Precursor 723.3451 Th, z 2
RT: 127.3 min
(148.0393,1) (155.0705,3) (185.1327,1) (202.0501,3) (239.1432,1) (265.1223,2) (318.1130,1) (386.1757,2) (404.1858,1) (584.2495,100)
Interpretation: not identified
Precursor neutral mass: 1444.676 Da

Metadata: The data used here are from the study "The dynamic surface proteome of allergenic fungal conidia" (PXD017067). Conditions of this sample: strain: CEA10; material: resting conidia. For digestion, trypsin was used. Source instrument: Q Exactive.